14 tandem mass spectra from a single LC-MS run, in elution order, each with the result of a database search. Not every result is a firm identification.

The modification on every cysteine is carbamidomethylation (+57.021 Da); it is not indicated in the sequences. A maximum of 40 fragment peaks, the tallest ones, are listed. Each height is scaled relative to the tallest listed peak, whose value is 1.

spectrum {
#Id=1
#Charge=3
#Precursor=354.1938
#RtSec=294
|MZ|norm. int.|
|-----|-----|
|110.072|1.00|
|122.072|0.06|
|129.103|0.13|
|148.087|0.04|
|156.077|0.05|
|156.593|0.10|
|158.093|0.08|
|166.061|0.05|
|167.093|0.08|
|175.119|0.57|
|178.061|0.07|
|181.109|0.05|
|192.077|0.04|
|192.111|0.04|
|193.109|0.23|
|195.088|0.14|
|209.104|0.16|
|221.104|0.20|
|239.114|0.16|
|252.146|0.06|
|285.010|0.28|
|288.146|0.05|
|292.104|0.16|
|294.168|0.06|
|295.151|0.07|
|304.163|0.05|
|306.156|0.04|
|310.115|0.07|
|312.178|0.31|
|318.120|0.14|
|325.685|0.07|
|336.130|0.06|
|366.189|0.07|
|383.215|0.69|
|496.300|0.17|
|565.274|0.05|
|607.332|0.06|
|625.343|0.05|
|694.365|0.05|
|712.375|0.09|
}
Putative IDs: {"KNPRENFR": "90%"}
Matched intensity: 17%; From protein: LIM and calponin homology domains 1 (Limch1, A0A5F8MPN3); Position in protein: 824-831; Order not shown by the fragments: K1-R4, N6-F7
Peak assignments:
175.119: y_1
496.300: b_4
158.093: y_1-NH3
607.332: b_5-H2O
304.163: b_5-H2O^2
625.343: b_5
565.274: y_4

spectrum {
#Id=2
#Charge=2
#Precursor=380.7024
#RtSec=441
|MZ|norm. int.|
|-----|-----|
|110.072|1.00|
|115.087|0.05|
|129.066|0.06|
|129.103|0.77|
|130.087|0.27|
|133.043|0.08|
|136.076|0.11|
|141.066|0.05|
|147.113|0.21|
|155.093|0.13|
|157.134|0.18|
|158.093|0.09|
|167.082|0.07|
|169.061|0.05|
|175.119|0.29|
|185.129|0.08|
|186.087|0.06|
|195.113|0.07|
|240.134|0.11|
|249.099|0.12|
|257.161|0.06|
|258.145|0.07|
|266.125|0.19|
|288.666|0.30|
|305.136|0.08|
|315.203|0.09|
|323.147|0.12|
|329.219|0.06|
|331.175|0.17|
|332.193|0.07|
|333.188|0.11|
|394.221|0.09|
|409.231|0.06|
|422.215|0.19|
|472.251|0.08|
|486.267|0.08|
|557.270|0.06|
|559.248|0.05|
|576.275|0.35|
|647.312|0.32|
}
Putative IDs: {"IANEASR": "90%"}
Matched intensity: 23%; From protein: Histone H2B type 2-E (H2bc21, Q64524); Position in protein: 74-80; Order not shown by the fragments: N3-E4, A5-S6
Peak assignments:
576.275: y_5
647.312: y_6
175.119: y_1
157.134: a_2
333.188: y_3
158.093: y_1-NH3
185.129: b_2
559.248: y_5-NH3

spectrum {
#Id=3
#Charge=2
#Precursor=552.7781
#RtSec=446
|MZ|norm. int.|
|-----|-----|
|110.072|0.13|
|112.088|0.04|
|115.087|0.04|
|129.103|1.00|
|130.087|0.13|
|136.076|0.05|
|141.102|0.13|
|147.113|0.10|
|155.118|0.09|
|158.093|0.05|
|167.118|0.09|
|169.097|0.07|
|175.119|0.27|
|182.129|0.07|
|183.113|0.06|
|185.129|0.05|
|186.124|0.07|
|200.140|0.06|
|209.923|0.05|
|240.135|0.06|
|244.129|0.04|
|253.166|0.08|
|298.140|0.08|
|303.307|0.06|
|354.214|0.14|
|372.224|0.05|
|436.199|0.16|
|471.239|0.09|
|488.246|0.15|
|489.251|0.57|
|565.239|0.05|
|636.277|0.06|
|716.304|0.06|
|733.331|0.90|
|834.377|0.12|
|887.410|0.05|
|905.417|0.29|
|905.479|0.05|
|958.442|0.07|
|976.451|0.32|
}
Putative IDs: {"KAATPAETCR": "99%"}
Matched intensity: 54%; From protein: Leucine-rich repeat flightless-interacting protein 1 (Lrrfip1, Q3UZ39); Position in protein: 563-572; Order not shown by the fragments: T8-C9
Peak assignments:
733.331: y_6
976.451: y_9
905.417: y_8
175.119: y_1
436.199: y_3
354.214: b_4-H2O
141.102: internal-PA-CO
834.377: y_7
253.166: b_3-H2O
298.140: internal-PAE
182.129: b_2-H2O
958.442: y_9-H2O
169.097: internal-PA
183.113: b_2-NH3
200.140: b_2
636.277: y_5
716.304: y_6-NH3
158.093: y_1-NH3
887.410: y_8-H2O
372.224: b_4
565.239: y_4
112.088: imm(R-NH3)
244.129: internal-AAT

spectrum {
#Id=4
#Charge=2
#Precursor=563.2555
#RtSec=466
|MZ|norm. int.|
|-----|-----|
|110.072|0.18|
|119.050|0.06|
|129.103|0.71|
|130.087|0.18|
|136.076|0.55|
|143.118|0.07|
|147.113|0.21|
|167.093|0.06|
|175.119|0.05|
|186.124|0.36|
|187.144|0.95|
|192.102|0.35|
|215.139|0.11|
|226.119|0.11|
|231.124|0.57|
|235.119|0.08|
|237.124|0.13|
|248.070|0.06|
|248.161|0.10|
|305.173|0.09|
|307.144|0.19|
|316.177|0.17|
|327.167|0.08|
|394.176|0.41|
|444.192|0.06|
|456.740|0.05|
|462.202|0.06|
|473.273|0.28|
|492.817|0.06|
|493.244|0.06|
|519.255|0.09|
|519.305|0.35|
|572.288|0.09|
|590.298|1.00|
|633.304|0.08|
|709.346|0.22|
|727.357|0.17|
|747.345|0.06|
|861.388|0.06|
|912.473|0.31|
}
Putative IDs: {"YTNNCPQTK": "99%"}
Matched intensity: 27%; From protein: Mucin-2 (Muc5b, E9Q5I3); Position in protein: 695-703; Order not shown by the fragments: Y1-T2, P6-Q7
Peak assignments:
129.103: y_1-H2O
136.076: imm(Y)
473.273: y_4
147.113: y_1
130.087: y_1-NH3
237.124: a_2
248.161: y_2
633.304: y_5
747.345: y_6
861.388: y_7
Apparently also in the isolation window: TLGKHPVSCK/2 at m/z 563.81, with b_2 215.139, y_2 307.144, y_3 394.176, y_4 493.244, y_5 590.298, y_6 727.357, y_8 912.473

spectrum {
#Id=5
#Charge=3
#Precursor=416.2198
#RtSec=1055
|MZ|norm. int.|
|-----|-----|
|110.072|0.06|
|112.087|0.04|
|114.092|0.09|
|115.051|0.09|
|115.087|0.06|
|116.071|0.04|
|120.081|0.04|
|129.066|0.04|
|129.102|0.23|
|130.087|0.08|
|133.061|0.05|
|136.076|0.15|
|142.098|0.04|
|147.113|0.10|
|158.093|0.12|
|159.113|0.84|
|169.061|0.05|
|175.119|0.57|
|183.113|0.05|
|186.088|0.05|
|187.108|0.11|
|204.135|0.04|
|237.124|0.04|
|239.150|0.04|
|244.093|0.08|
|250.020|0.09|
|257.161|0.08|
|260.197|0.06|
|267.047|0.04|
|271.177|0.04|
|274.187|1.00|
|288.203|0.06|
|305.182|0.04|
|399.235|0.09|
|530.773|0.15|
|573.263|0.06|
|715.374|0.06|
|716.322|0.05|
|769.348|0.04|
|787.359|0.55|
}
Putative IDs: {"SVASREEVDVR": "90%"}
Matched intensity: 53%; From protein: Histidine--tRNA ligase, cytoplasmic (Hars1, Q61035); Position in protein: 480-490; Order not shown by the fragments: S1-V2, A3-D9
Peak assignments:
274.187: y_2
159.113: a_2
175.119: y_1
530.773: y_9^2
158.093: y_1-NH3
187.108: b_2
257.161: y_2-NH3
112.087: imm(R-NH3)

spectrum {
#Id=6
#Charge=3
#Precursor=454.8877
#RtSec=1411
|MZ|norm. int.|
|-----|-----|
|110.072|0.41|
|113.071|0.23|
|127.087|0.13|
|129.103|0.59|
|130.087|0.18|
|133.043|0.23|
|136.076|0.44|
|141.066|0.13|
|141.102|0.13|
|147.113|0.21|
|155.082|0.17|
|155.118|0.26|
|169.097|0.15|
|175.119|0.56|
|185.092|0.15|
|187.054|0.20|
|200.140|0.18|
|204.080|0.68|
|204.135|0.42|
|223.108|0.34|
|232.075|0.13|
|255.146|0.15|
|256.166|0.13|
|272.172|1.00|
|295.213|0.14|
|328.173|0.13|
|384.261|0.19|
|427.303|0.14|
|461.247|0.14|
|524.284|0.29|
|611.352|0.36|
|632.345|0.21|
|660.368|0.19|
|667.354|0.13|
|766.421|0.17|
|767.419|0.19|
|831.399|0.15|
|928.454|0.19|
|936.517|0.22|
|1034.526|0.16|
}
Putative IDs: {"CAPGYIREPDGK": "90%"}
Matched intensity: 30%; From protein: Low-density lipoprotein receptor-related protein 2 (Lrp2, A2ARV4); Position in protein: 3180-3191; Order not shown by the fragments: C1-A2, G4-D10
Peak assignments:
204.080: a_2
129.103: y_1-H2O
136.076: imm(Y)
204.135: y_2
133.043: a_1
147.113: y_1
130.087: y_1-NH3
1034.526: y_9
232.075: b_2

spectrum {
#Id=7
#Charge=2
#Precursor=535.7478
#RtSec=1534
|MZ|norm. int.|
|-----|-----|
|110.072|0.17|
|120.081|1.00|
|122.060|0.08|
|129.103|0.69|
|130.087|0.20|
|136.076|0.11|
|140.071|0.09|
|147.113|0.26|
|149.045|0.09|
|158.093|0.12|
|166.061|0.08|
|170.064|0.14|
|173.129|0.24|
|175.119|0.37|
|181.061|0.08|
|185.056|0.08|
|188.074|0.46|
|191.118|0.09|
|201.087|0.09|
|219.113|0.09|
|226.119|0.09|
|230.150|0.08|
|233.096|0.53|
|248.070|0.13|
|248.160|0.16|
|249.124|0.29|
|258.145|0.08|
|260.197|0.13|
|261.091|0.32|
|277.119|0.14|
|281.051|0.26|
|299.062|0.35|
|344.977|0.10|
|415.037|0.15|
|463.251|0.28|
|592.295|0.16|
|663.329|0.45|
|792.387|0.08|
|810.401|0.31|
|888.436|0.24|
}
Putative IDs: {"MEFAESQTK": "99%"}
Matched intensity: 59%; Order not shown by the fragments: M1-E2, S6-Q7
Peak assignments:
120.081: imm(F)
129.103: y_1-H2O
233.096: a_2
663.329: y_6
261.091: b_2
810.401: y_7
249.124: internal-EF-CO
463.251: y_4
147.113: y_1
130.087: y_1-NH3
592.295: y_5
248.160: y_2
277.119: internal-EF
191.118: internal-FA-CO
219.113: internal-FA
201.087: internal-AE
230.150: y_2-H2O
792.387: y_7-H2O

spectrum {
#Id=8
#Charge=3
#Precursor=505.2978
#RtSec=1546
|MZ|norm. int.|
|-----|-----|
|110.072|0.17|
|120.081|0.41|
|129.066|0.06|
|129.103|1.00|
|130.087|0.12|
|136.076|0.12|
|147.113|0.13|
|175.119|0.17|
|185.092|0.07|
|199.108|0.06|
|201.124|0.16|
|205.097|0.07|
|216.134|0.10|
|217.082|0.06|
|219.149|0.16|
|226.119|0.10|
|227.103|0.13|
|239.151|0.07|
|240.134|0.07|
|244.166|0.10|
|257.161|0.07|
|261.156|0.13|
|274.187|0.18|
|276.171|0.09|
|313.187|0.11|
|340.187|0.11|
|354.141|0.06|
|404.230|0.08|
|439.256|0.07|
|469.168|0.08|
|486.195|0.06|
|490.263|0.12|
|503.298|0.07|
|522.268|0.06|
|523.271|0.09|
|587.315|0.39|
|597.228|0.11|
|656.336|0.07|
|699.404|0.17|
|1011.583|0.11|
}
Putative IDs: {"VFKQPSKPEIVNK": "90%"}
Matched intensity: 48%; From protein: CD166 antigen (Alcam, Q61490); Position in protein: 130-142; Order not shown by the fragments: V1-Q4, P5-K7, P8-V11
Peak assignments:
129.103: y_1-H2O
120.081: imm(F)
699.404: y_6
219.149: a_2
147.113: y_1
261.156: y_2
130.087: y_1-NH3
340.187: internal-PEI
313.187: internal-PSK
1011.583: y_9
404.230: internal-FKQ
439.256: internal-PEIV
503.298: b_4
Apparently also in the isolation window: DTHDQLSEPSEVR/3 at m/z 504.91, with y_1 175.119, b_2 217.082, y_2 274.187, b_3 354.141, b_4 469.168, y_4 490.263, y_5 587.315, b_5 597.228

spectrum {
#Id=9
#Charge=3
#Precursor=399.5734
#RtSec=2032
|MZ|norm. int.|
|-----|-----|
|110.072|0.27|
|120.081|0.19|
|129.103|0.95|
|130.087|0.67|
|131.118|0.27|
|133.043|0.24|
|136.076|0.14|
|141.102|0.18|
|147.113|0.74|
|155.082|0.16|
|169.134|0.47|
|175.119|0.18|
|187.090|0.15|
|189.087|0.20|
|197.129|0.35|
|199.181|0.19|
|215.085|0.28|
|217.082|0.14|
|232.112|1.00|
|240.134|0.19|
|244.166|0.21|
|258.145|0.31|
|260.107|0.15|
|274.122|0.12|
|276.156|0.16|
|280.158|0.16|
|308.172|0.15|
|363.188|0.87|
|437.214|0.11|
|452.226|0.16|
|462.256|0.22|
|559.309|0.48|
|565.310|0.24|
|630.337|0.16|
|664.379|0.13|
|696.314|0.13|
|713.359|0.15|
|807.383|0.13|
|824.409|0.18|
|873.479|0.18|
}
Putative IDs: {"IIPGAAEKIER": "60%"}
Peak assignments:
199.181: a_2
175.119: y_1
873.479: y_8

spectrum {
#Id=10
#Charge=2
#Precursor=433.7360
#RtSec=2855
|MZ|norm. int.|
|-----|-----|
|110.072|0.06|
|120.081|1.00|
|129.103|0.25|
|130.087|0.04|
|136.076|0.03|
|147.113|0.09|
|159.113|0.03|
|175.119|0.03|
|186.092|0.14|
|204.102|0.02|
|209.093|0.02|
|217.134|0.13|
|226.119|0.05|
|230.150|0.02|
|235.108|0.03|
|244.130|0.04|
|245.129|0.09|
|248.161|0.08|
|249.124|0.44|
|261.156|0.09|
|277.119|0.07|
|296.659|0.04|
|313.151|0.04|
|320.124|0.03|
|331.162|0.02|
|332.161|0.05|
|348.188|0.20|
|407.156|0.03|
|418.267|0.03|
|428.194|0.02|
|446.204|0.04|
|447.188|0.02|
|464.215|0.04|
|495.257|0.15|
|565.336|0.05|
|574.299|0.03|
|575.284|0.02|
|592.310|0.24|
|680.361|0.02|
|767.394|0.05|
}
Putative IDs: {"VSDFGLTK": "99%"}
Matched intensity: 44%; From protein: Tyrosine-protein kinase CSK (Csk, P41241); Position in protein: 330-337; Order not shown by the fragments: G5-L6
Peak assignments:
120.081: imm(F)
129.103: y_1-H2O
147.113: y_1
248.161: y_2
767.394: y_7
565.336: y_5
130.087: y_1-NH3
159.113: a_2
407.156: internal-SDFG
320.124: internal-DFG
418.267: y_4
680.361: y_6
230.150: y_2-H2O

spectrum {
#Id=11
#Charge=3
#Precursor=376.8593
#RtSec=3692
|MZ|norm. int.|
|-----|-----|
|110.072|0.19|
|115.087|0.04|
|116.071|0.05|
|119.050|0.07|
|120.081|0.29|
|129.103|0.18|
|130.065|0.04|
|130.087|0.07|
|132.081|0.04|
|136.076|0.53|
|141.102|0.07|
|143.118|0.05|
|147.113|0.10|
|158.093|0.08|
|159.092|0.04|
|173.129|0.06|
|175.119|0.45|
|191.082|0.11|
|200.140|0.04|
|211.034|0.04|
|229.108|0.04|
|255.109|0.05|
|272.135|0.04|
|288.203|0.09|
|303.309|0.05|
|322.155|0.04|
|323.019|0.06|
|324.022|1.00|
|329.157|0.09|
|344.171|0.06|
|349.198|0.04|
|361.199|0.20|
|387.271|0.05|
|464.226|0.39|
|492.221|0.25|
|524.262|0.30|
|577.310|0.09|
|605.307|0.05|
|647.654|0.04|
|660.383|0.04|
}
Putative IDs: {"DRGYIYWR": "99%"}
Matched intensity: 48%; Order not shown by the fragments: D1-R2
Peak assignments:
136.076: imm(Y)
175.119: y_1
464.226: a_4
524.262: y_3
492.221: b_4
361.199: y_2
329.157: b_3
577.310: a_5
158.093: y_1-NH3
344.171: y_2-NH3
255.109: b_2-NH3
605.307: b_5
272.135: b_2
159.092: imm(W)

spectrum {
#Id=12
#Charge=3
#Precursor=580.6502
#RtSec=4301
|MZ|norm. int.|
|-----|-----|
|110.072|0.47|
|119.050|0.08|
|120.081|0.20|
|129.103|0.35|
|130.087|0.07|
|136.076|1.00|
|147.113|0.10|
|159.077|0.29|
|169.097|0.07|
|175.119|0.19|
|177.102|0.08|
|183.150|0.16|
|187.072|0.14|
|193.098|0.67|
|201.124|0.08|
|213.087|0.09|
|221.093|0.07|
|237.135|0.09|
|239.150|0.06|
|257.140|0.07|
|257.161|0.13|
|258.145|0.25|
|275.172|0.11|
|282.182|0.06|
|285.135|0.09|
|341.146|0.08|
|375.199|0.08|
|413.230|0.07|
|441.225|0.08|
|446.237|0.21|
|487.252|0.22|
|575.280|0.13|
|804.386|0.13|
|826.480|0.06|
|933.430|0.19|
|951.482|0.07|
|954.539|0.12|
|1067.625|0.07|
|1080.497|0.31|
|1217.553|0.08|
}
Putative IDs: {"DALQAVREELKPDQK": "90%"}
Matched intensity: 24%; From protein: Signal recognition particle subunit SRP68 (Srp68, Q8BMA6); Position in protein: 345-359; Order not shown by the fragments: D1-A2, L3-K11, P12-D13
Peak assignments:
129.103: y_1-H2O
159.077: a_2
258.145: y_2-NH3
487.252: y_4
187.072: b_2
257.161: y_2-H2O
275.172: y_2
147.113: y_1
130.087: y_1-NH3
Apparently also in the isolation window: GYGFVHFETQEAAER/3 at m/z 580.94, with y_1 175.119, b_2 221.093, y_3 375.199, y_4 446.237, y_5 575.280, y_7 804.386, y_8 933.430, y_9 1080.497, y_10 1217.553

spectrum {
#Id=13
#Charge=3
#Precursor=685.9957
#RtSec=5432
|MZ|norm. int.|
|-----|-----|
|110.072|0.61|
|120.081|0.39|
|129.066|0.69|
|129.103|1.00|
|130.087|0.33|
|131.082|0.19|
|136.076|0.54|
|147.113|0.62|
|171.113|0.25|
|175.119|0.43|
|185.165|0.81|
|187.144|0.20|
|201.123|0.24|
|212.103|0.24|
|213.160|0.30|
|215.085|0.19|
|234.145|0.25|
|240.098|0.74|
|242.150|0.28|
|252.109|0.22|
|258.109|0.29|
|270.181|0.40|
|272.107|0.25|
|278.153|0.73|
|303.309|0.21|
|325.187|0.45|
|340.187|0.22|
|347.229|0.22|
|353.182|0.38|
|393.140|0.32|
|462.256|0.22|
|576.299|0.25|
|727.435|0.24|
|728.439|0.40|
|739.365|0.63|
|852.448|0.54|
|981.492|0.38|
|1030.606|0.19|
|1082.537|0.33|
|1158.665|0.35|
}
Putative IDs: {"EQLASVNHNIEEVEADMK": "60%"}
Peak assignments:
129.103: y_1-H2O
240.098: b_2-H2O
278.153: y_2
147.113: y_1
110.072: imm(H)
353.182: b_3-H2O
130.087: y_1-NH3
258.109: b_2

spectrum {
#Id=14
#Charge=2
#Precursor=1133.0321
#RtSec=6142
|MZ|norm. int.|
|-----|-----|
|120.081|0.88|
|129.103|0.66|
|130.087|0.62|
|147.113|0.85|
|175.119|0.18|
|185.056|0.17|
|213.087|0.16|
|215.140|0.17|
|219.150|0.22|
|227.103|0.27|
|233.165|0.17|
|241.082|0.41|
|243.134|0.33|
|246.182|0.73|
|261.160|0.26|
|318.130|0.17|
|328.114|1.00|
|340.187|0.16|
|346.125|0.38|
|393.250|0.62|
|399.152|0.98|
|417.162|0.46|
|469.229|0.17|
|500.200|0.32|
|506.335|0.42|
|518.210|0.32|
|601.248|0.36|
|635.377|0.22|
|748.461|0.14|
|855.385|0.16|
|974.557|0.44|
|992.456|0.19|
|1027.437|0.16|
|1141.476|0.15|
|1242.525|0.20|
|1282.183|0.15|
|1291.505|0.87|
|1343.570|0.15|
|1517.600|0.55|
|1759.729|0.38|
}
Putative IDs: {"(ac)-TDSATTNGDDRDPEIELFVK": "99%"}
Matched intensity: 89%; From protein: Chloride intracellular channel protein 5 (Clic5, Q8BXK9); Position in protein: 2-21; Order not shown by the fragments: T1-S3, T6-D12, P13-E14
Peak assignments:
328.114: b_3-H2O
399.152: b_4-H2O
120.081: imm(F)
1291.505: b_12
147.113: y_1
246.182: y_2
129.103: y_1-H2O
130.087: y_1-NH3
393.250: y_3
1517.600: b_14
417.162: b_4
974.557: y_8
506.335: y_4
241.082: b_2-H2O
346.125: b_3
1759.729: b_16
601.248: b_6-H2O
243.134: internal-EI
518.210: b_5
500.200: b_5-H2O
227.103: internal-PE
261.160: internal-LF
635.377: y_5
215.140: internal-EI-CO
318.130: a_3
469.229: internal-PEIE
233.165: internal-LF-CO
213.087: internal-DP
340.187: internal-PEI
748.461: y_6

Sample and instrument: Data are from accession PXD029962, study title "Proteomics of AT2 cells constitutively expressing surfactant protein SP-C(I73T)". Material from Mus musculus was analysed. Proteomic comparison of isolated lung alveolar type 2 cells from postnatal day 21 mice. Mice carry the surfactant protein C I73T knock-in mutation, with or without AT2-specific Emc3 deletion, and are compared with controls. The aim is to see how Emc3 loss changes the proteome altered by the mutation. Recorded for this sample: strain: C57BL/6J; material: isolated lung alveolar type 2 cells; genotype: Sftpc I73T knock-in with Emc3 deletion in AT2 cells (I73T/CreERT;Emc3 flox/flox). Proteolysis: trypsin. MS2 spectra: HCD, acquired on Q Exactive HF.